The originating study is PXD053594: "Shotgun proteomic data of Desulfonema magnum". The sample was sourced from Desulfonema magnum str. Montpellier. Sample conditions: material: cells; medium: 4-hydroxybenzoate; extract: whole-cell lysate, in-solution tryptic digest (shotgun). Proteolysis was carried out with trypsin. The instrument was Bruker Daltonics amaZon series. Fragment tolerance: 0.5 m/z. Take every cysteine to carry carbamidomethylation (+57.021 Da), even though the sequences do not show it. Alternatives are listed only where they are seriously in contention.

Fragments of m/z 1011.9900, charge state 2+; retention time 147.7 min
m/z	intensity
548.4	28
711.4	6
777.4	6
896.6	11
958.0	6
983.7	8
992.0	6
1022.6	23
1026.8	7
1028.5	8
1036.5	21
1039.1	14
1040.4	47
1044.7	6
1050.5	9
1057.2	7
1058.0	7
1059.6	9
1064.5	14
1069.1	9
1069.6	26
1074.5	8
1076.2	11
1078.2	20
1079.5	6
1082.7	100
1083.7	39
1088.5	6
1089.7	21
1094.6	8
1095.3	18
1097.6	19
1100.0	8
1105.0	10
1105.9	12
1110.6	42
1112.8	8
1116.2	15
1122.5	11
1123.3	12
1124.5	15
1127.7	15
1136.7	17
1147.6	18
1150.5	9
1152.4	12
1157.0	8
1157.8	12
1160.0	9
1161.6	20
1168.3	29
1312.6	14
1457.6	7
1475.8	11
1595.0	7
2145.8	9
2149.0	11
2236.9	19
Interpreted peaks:
  548.4 y4
  711.4 y5
  777.4 b8-NH3
  896.6 y8
  983.7 y9 or y18(2+)
  1022.6 b10-H2O
  1040.4 b10
  1064.5 y10-H2O
  1082.7 y10
  1083.7 y10+i
  1127.7 b11
  1312.6 b14
  1457.6 b15-H2O
  1475.8 b15
Ranking: {"GIGMACGFFVSGAGYPIYR": "probable"}
Modifications: only the fixed ones; Explained intensity: 37%; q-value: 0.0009; Species: Desulfonema magnum; Order taken from the database: G1-F9, G12-G14, P16-R19